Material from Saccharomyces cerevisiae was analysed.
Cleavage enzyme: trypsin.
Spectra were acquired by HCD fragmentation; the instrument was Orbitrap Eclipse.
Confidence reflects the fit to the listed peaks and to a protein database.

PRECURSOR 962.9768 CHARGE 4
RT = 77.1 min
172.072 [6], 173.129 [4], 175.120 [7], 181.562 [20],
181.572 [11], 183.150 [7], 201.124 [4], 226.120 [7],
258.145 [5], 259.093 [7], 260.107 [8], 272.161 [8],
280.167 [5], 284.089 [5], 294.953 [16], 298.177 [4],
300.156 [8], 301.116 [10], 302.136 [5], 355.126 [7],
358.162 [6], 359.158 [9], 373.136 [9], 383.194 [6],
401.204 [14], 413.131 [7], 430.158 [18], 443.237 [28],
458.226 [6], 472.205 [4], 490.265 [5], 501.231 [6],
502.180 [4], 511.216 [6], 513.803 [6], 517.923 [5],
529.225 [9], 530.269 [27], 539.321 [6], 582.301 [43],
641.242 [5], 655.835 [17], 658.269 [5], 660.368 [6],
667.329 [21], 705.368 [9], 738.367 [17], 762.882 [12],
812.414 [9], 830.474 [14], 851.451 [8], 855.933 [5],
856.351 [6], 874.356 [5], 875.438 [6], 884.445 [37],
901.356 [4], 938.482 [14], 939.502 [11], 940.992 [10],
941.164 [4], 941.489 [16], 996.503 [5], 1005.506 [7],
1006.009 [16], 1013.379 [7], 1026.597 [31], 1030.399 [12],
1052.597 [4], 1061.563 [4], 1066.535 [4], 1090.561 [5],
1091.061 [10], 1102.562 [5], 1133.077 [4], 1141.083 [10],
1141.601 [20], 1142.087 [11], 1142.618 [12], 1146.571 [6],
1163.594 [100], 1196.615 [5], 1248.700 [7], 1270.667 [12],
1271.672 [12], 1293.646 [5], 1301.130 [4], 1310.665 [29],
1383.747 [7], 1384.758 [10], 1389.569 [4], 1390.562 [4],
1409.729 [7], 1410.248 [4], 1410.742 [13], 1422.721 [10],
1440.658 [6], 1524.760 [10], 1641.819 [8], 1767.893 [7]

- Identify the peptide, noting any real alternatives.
  GNEEVEQDEPLSLQTK(ac)ELGSVDVFPQSLAHSPNGR [very strong, 99%]

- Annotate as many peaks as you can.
  1163.594 = y(11), 582.301 = y(11)++, 884.445 = y(17)++, 1310.665 = y(12), 443.237 = y(4), 530.269 = y(5), 667.329 = y(6), 430.158 = b(4), 738.367 = y(7), 655.835 = y(12)++, 1006.009 = y(19)++ M+1, 941.489 = y(18)++ M+1, 401.204 = TK(ac)E internal, 938.482 = y(9), 1410.742 = y(26)++ M+1, 1030.399 = b(9), 762.882 = y(14)++, 940.992 = y(18)++, 1141.083 = y(21)++, 1091.061 = y(20)++ M+1, 1524.760 = y(14), 301.116 = b(3), 373.136 = NEE internal, 359.158 = GSVD internal, 812.414 = y(15)++, 529.225 = b(5), 705.368 = y(13)++, 272.161 = TK(ac) internal, 300.156 = K(ac)E internal, 851.451 = y(8), 413.131 = b(4)-NH3, 1005.506 = y(19)++, 1767.893 = y(17), 1013.379 = b(9)-NH3, 175.120 = y(1), 259.093 = EE internal, 355.126 = NEE-H2O internal, 1409.729 = y(13), 226.120 = PQ internal, 358.162 = EEV internal, 1146.571 = y(11)-NH3, 539.321 = PLSLQ internal, 875.438 = y(17)-H2O++, 383.194 = TK(ac)E-H2O internal, 1440.658 = b(13), 501.231 = a(5), 511.216 = b(5)-H2O, 172.072 = b(2), 258.145 = LGS internal, 1090.561 = y(20)++, 1293.646 = y(12)-NH3, 855.933 = y(16)++, 996.503 = y(19)-H2O++, 658.269 = b(6), 302.136 = SVD internal, 280.167 = PLS-H2O internal, 641.242 = b(6)-NH3, 284.089 = b(3)-NH3, 1410.248 = y(26)++, 298.177 = PLS internal, 901.356 = b(8), 502.180 = EQDE internal, 173.129 = LS-CO internal, 472.205 = NEEV internal, 201.124 = LS internal, 1066.535 = y(10)

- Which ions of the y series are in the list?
  y1, y4, y5, y6, y7, y8, y9, y10, y11, y12, y13, y14, y15, y16, y17, y18, y19, y20, y21 and y26.

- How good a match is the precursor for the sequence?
  Calc. m/z 962.9698, error +7.3 ppm.

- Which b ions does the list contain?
  b2, b3, b4, b5, b6, b8, b9 and b13.

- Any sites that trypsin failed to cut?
  None were missed.